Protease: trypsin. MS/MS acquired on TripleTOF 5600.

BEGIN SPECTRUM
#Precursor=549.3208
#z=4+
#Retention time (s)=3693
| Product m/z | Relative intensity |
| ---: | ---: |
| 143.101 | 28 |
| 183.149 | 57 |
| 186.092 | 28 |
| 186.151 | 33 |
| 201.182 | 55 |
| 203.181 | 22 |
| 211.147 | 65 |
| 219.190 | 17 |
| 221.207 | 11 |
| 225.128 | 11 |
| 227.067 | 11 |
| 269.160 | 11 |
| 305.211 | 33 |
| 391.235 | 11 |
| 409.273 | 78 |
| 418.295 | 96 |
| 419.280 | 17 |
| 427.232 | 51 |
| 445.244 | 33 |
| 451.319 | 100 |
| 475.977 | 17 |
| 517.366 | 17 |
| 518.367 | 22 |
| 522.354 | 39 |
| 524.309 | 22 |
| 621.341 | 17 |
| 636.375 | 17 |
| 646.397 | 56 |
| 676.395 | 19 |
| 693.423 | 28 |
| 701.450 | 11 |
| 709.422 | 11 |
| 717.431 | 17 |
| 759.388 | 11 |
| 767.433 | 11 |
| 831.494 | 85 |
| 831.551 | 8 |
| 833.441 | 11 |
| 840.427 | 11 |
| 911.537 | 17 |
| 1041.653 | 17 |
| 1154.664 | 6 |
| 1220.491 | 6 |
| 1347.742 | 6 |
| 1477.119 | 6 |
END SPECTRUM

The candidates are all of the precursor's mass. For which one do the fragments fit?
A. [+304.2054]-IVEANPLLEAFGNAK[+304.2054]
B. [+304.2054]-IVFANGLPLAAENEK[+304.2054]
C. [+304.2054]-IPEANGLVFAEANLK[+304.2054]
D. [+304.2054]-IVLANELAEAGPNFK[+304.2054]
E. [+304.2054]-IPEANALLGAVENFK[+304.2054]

A

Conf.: 99%
Interpreted peaks:
whole tag 305.211
b1 418.295
y1 451.319
b2 517.366
y2 522.354
int. PLLEA 524.309
b3 646.397
y4-NH3 676.395
y4 693.423
b4 717.431
b5 831.494
y6 911.537